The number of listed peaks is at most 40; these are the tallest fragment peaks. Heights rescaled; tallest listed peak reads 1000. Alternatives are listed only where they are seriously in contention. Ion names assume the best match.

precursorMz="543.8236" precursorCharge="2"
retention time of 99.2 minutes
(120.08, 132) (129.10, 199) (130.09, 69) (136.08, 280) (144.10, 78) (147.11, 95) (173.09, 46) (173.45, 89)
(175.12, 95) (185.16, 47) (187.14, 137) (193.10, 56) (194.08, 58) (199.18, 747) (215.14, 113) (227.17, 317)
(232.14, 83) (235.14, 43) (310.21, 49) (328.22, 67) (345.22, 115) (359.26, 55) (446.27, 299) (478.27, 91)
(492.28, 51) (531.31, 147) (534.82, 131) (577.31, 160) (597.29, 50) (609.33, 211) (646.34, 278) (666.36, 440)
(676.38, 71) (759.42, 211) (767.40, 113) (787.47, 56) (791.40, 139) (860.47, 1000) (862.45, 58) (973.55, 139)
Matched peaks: 147.11 -> y1; 359.26 -> y3; 531.31 -> y5; 646.34 -> y6; 759.42 -> y7; 860.47 -> y8; 973.55 -> y9; 227.17 -> b2; 328.22 -> b3; 129.10 -> y1-18; 130.09 -> y1-17; 478.27 -> y9-18^2; 310.21 -> b3-18; 199.18 -> a2; 534.82 -> p-18^2; 187.14 -> int LT-28; 215.14 -> int LT
Likeliest peptide: ILTLDGDLVK 99%
PTMs: none | Chemical formula: C49H87N11O16 | Mass error: -0.5 ppm | Matched intensity: 58% | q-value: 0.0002
Further peaks fit a co-eluting peptide: KWYVVDATGYTLGR (3+), giving 175.12 -> y1; 232.14 -> y2; 345.22 -> y3; 446.27 -> y4; 577.31 -> b4; 609.33 -> y5; 666.36 -> y6; 676.38 -> b5; 767.40 -> y7; 791.40 -> b6; 862.45 -> b7

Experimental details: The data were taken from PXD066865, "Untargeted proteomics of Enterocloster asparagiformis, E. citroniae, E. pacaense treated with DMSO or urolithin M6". Experimental condition: material: cell lysate; treatment: vehicle (DMSO); time: 4 h. Proteins were digested with trypsin. Measurements were performed with Orbitrap Fusion as the instrument.